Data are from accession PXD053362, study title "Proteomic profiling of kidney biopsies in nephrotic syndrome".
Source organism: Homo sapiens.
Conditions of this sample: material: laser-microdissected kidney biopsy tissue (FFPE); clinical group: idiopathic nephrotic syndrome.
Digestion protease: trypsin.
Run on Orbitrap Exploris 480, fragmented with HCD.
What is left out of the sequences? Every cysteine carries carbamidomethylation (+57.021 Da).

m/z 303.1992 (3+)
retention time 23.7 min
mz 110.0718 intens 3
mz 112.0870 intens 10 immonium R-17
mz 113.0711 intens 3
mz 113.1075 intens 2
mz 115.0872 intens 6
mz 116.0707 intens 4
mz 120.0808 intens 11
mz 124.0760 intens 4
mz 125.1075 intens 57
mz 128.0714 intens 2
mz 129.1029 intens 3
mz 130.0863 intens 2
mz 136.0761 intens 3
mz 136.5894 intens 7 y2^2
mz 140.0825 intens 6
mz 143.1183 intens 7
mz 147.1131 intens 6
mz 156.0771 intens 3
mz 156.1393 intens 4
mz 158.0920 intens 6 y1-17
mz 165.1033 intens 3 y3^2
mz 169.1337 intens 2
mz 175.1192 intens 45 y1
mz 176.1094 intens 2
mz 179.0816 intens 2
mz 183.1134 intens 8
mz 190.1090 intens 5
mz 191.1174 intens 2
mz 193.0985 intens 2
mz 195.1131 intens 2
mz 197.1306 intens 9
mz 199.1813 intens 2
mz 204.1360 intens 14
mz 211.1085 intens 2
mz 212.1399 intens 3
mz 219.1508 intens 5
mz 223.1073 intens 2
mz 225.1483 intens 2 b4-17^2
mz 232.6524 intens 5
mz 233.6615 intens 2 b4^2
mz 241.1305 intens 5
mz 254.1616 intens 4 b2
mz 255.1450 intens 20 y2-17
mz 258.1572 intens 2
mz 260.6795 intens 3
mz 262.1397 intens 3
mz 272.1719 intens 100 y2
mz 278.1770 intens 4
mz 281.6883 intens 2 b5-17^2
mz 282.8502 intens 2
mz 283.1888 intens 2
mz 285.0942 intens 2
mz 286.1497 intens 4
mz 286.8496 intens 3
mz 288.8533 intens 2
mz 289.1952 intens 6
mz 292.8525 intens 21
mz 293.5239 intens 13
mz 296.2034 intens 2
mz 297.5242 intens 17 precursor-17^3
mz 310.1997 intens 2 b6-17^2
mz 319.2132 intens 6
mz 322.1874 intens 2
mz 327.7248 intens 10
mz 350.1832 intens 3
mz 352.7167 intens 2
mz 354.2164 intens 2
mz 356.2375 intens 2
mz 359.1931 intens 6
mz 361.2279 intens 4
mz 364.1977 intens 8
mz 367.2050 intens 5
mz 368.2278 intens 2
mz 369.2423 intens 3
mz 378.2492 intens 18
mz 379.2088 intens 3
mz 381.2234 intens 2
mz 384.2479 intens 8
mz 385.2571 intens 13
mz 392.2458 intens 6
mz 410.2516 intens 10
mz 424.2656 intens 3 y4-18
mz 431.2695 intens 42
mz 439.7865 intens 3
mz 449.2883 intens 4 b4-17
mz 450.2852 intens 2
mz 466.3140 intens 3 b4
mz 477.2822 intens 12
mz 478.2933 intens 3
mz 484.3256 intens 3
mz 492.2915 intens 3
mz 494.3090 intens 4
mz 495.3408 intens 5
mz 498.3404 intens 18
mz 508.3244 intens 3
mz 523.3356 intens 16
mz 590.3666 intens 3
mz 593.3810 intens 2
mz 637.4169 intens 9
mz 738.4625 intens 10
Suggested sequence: RPVLLGPR [moderate]